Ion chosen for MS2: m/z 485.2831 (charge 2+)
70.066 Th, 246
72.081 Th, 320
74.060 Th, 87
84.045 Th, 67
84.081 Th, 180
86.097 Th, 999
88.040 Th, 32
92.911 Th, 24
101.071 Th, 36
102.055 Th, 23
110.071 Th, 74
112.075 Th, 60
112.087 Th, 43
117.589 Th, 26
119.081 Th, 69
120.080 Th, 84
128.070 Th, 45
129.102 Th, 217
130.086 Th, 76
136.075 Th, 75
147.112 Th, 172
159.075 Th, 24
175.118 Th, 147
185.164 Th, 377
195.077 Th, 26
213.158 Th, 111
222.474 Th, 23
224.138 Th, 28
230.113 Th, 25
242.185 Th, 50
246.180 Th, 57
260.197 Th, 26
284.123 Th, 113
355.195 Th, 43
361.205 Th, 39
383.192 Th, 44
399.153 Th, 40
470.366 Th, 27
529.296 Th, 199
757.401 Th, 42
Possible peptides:
* LVLDPADVK (confidence 99%)
Mods: none | Calculated mass: 968.5542 Da | Precursor mass error: -2.7 ppm | Intensity explained: 73% | Bond coverage: 5 of 8 | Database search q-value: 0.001 | Protein match: Csm6 6H domain-containing protein (NITMOv2_4618, A0A0K2GJ71) | Protein positions: 255-263 | Protein's organism: Nitrospira moscoviensis | Observed mass: 968.552 Da | Order not fixed by the main ion series: L1-V2, L3-D4, P5-A6
Assignments: imm. P 70.066 | imm. V 72.081 | imm. K-NH3 84.081 | imm. L/I 86.097 | imm. D 88.040 | y1-H2O 129.102 | y1-NH3 130.086 | y1 147.112 | a2 185.164 | b2 213.158 | y2 246.180 | internal-DPA 284.123 | y3 361.205 | internal-PADV 383.192 | y5 529.296 | y7 757.401

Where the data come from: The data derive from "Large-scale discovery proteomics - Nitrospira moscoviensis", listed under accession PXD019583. The sample originates from Nitrospira moscoviensis. Recorded for this sample: run type: fraction series; strain: M-1; genome: NZ_CP011801.1; material: cells; medium: NOB mineral salts medium with nitrite; setting: membrane bioreactor, steady state; extract: soluble protein fraction, high pH reversed-phase fractionated; fraction: high pH fraction 3. Digestion protease: trypsin. MS/MS acquired on Q Exactive.